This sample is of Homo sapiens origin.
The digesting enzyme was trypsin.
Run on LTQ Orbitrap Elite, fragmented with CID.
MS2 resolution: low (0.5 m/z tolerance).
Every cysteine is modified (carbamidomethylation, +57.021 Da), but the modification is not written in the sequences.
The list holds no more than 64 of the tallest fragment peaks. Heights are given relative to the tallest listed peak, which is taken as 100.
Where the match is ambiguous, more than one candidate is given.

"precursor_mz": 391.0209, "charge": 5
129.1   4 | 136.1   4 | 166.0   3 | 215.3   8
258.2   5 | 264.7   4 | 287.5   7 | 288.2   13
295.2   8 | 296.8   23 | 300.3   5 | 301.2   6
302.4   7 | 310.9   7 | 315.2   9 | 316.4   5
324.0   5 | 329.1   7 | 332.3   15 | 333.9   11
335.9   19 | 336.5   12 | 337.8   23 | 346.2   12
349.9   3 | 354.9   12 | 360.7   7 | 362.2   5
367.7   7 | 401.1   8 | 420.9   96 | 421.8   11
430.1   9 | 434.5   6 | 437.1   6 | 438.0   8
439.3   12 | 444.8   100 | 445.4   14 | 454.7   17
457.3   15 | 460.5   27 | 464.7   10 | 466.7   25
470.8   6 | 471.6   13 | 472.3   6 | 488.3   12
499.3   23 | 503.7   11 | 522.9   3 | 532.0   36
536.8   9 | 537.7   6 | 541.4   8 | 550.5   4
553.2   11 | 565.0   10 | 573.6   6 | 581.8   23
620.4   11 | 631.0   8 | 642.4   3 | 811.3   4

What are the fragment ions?
503.7,y9++
532.0,y10++ +G
581.8,y11++ +V
631.0,y12++ +V
420.9,y12+++
444.8,y13+++ +A
499.3,y14+++ +Y
329.1,b3 +AKE
457.3,b4 +Q
620.4,b5 +Y
346.2,b6++ +A
445.4,b8++ +VV
565.0,b16+++
129.1,y1-H2O
439.3,b4-H2O
301.2,a3
460.5,y4 or b13+++
136.1,imm(Y)

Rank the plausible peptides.
AKEQYAVVGHSAHIVTLK
Est. probability: 0.99
Not ruled out: none close

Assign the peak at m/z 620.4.
For m/z 620.4, the assignment is b5: the first 5 residues (AKEQY), charge 1+.

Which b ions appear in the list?
b3, b4, b5, b6, b8 and b16.